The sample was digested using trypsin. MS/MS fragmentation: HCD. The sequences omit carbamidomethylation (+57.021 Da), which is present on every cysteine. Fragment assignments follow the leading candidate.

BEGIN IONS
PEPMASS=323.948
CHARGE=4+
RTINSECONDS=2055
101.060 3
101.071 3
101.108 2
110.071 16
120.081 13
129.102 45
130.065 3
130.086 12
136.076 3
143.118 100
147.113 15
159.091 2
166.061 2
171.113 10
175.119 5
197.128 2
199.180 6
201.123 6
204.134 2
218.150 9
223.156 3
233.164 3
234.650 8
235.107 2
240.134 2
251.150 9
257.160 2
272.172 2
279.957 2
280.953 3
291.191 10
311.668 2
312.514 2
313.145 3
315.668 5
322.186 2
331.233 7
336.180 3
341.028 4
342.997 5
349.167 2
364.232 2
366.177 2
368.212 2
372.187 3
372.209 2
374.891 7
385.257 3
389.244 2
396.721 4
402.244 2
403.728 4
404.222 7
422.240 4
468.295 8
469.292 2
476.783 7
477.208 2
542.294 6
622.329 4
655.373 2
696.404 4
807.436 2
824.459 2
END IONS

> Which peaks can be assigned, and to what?
143.12 is a2, 129.10 is y1-H2O, 110.07 is imm. H, 147.11 is y1, 130.09 is y1-NH3, 171.11 is b2, 291.19 is y5++, 218.15 is y2, 251.15 is internal IH, 468.30 is y4, 234.65 is y4++, 404.22 is y7-NH3++, 331.23 is y3, 374.89 is y10+++, 476.78 is y8++, 201.12 is y2-NH3, 403.73 is y7-H2O++, 696.40 is y6, 223.16 is internal IH-CO, 372.19 is internal KQD, 101.07 is imm. Q, 322.19 is internal HLA, 824.46 is y7, 366.18 is internal DIH, 807.44 is y7-NH3, 364.23 is internal IHL, 257.16 is internal KQ, 101.11 is imm. K

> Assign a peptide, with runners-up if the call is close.
GLGIKQDIHLAK, probability 99%

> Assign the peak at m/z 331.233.
What appears at m/z 331.233 is y3, namely the last 3 residues (LAK), charge 1+.

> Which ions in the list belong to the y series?
y1, y2, y3, y4, y5, y6, y7, y8 and y10.

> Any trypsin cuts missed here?
Total missed: 1 (after K5).